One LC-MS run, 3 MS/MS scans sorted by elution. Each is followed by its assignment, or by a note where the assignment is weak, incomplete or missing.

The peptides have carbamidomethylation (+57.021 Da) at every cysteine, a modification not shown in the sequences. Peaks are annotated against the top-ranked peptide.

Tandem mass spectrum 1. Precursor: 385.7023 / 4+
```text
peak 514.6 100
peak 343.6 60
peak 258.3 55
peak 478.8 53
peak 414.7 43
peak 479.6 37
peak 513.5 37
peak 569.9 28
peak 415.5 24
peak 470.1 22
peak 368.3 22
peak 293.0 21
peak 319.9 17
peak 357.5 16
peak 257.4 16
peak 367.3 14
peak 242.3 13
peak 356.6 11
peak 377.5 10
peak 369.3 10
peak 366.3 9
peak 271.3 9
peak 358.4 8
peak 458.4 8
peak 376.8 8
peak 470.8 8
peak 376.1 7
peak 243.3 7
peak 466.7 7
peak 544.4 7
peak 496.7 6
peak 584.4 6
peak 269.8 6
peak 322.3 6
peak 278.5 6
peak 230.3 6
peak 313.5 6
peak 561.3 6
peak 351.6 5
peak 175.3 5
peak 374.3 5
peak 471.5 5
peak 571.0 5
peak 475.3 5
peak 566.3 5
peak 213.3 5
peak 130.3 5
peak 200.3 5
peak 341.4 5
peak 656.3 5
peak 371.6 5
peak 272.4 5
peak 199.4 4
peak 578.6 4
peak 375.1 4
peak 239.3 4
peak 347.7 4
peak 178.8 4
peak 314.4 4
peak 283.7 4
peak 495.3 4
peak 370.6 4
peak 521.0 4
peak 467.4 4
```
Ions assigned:
mz,ion
414.7,y7^2
478.8,y8^2
319.9,y8^3
514.6,y9^2
343.6,y9^3
200.3,b2
271.3,b3
513.5,b5
257.4,b5^2
584.4,b6
293.0,b6^2
356.6,b7^2
569.9,y10-H2O^2
366.3,b4-H2O
367.3,b4-NH3
495.3,b5-H2O
Matches:
  KAALEAQNALHN(deam)MK, probability 70%
  KAALEAQN(deam)ALHNMK, probability 25%
Positional isomers that this scan does not fully resolve.

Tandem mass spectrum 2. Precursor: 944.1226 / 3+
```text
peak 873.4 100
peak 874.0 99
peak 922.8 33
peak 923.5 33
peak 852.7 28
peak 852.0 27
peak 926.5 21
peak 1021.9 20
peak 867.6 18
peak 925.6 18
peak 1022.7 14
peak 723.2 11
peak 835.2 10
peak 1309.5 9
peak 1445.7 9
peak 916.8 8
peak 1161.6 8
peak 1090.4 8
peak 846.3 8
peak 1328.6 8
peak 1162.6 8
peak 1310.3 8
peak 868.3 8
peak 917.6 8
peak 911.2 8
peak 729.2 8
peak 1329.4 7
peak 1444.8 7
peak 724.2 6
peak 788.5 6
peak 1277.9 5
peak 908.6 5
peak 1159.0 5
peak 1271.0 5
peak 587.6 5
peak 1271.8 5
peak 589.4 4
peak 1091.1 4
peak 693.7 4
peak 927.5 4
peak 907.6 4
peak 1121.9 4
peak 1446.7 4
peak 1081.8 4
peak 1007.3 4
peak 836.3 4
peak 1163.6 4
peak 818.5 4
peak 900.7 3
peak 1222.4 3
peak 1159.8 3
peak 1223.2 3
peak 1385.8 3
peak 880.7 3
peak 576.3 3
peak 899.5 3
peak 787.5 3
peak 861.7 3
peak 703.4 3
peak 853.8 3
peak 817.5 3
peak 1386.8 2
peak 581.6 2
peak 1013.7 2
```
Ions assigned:
mz,ion
589.4,y5
703.4,y6
818.5,y7
1445.7,y13
723.2,y13^2
787.5,y14^2
852.7,y15^2
916.8,y16^2
1021.9,y18^2
1090.4,y19^2
1309.5,y23^2
873.4,y23^3
788.5,b7
1385.8,b12
1328.6,b24^2
835.2,b15^2 or y22-H2O^3
867.6,b8-H2O or y23-H2O^3
1386.8,b12 13C
1446.7,y13 13C
Matches:
  VLPGM(ox)HHPIQMKPADSEKN(deam)NAVEDR, probability 50%
  VLPGM(ox)HHPIQMKPADSEKNN(deam)AVEDR, probability 20%
  VLPGM(ox)HHPIQ(deam)MKPADSEKNNAVEDR, probability 5%
Positional isomers that this scan does not fully resolve.

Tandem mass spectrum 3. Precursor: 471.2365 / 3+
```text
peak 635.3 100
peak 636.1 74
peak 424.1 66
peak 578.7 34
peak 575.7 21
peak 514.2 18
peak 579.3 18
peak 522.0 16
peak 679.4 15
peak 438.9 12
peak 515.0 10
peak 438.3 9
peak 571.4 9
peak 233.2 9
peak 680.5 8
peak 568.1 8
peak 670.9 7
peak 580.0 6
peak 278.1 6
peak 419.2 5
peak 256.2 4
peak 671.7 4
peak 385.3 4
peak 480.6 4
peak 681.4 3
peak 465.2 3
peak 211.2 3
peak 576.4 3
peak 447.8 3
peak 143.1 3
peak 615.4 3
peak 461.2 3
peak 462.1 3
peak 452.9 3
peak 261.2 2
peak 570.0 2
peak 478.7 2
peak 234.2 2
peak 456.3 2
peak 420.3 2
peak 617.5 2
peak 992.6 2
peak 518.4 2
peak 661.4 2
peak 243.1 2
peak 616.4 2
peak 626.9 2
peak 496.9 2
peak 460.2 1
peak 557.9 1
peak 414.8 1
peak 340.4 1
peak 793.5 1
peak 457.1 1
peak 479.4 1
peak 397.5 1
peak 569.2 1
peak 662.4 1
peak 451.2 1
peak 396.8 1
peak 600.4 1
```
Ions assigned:
mz,ion
278.1,y2
478.7,y8^2
514.2,y9^2
578.7,y10^2
635.3,y11^2
424.1,y11^3
670.9,y12^2
447.8,y12^3
143.1,b2
256.2,b3
456.3,b5
568.1,b11^2
438.3,b5-H2O
Matches:
  AALEAQNALHN(deam)MK, probability 75%
  AALEAQN(deam)ALHNMK, probability 15%
Positional isomers that this scan does not fully resolve.

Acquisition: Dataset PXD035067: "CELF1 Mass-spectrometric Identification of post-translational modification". Species of origin: Homo sapiens. Recorded for this sample: strain: MCF-10A; material: cells, GFP-CELF1 immunoprecipitate gel band; genotype: overexpression of GFP-tagged wild-type CELF1; extract: trypsin digest. The protease used was trypsin. The instrument was Orbitrap Fusion Lumos, and the fragmentation method was CID. Fragment masses are of low resolution, good to about 0.5 m/z.